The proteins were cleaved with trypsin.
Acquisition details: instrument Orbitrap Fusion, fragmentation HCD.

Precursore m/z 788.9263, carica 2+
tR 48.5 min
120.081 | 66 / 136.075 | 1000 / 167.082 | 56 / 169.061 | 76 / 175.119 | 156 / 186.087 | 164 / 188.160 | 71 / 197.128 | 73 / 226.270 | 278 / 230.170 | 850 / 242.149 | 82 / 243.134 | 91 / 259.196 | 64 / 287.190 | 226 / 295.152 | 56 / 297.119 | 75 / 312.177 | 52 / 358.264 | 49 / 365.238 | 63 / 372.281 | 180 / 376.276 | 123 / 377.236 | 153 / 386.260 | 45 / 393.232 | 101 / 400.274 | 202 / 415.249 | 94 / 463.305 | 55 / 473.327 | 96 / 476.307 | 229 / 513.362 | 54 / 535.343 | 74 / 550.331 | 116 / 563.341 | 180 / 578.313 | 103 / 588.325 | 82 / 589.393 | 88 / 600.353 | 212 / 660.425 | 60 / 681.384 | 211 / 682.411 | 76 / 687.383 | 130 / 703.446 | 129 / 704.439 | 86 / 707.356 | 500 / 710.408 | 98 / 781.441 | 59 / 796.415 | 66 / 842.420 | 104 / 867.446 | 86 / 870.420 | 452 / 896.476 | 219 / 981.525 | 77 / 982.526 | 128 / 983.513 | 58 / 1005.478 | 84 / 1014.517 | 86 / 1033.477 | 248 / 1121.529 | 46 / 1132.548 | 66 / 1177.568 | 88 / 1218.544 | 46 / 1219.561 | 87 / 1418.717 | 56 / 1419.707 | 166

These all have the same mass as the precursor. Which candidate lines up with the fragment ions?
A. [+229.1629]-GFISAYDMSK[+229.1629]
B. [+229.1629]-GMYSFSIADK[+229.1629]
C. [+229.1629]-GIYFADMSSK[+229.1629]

C, namely [+229.1629]-GIYFADMSSK[+229.1629]. Count of matched b and y ions: 4 for A, 2 for B and 14 for C.

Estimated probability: 99%
Assigned peaks: 120.081 F immonium, 136.075 Y immonium, 230.170 tag ion, 259.196 a(1)+, 287.190 b(1)+, 358.264 y(1)-H2O+, 372.281 a(2)+, 376.276 y(1)+, 400.274 b(2)+, 463.305 y(2)+, 535.343 a(3)+, 550.331 y(3)+, 563.341 b(3)+, 681.384 y(4)+, 682.411 a(4)+, 710.408 b(4)+, 781.441 b(5)+, 796.415 y(5)+, 867.446 y(6)+, 896.476 b(6)+, 1014.517 y(7)+, 1177.568 y(8)+